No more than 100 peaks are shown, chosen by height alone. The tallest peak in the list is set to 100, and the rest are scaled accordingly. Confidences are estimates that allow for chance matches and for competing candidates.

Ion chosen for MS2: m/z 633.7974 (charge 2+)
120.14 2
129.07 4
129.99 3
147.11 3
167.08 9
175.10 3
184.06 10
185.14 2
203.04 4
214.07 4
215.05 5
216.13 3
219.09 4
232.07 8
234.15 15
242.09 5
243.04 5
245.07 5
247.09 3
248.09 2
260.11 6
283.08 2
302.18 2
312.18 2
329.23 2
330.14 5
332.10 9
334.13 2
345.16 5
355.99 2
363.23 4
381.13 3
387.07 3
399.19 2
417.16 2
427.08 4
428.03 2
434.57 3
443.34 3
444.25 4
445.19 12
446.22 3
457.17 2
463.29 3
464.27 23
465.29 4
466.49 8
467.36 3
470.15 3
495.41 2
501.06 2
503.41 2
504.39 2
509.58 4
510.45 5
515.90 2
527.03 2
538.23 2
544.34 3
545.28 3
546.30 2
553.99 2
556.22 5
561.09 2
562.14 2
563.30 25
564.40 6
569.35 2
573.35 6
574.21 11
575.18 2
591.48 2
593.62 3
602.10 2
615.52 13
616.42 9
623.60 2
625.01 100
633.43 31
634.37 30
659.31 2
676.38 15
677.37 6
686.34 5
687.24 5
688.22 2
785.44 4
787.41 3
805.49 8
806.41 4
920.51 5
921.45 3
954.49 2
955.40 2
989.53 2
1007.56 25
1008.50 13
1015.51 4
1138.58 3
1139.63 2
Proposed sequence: QMSDEIVTESK (confidence 0.99)
Formula: C51H87N13O22S; Theoretical neutral mass: 1265.5809 Da; Precursor error: -0.5 ppm; Explained intensity: 56%; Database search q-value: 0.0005; Protein: Transcriptional regulator, XRE family (Ccel_2256, B8I4U2); Position in protein: 70-80; Species: Ruminiclostridium cellulolyticum; Measured neutral mass: 1265.580 Da
Identified fragments: y1 147.11; y2 234.15; y3 363.23; y4 464.27; y5 563.30; y6 676.38; y7 805.49; y8 920.51; y9 1007.56; y10 1138.58; b2 260.11; y3-H2O 345.16; y5-H2O 545.28; y7-H2O 787.41; y9-H2O 989.53; b2-H2O 242.09; b2-NH3 243.04; b3-H2O 329.23; b3-NH3 330.14; b4-H2O 444.25; b4-NH3 445.19; b5-NH3 574.21; b6-H2O 686.34; b7-H2O 785.44; b9-H2O 1015.51; a2 232.07; parent-H2O²⁺ 625.01; y4 isotope 465.29; y5 isotope 564.40; b5-NH3 isotope 575.18; y6 isotope 677.37; y7 isotope 806.41; y8 isotope 921.45; y9 isotope 1008.50; y10 isotope 1139.63

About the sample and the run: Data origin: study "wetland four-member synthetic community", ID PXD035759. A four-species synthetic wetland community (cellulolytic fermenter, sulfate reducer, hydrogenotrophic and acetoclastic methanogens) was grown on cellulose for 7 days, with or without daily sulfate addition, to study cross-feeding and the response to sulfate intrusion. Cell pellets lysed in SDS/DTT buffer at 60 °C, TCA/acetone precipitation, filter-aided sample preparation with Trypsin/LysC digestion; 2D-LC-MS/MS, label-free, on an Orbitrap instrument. Experimental condition: organism: Ruminiclostridium cellulolyticum + Desulfovibrio vulgaris + Methanospirillum hungatei + Methanosaeta concilii; strain: H10 + Hildenborough + JF-1 + GP6; material: cells (quad-culture cell pellet); medium: modified VM medium with 10 g/L cellulose. The peptides come from proteins digested with trypsin. Precursors were fragmented using HCD; instrument: LTQ Orbitrap Elite. Expect fragment mass errors of up to 0.5 m/z.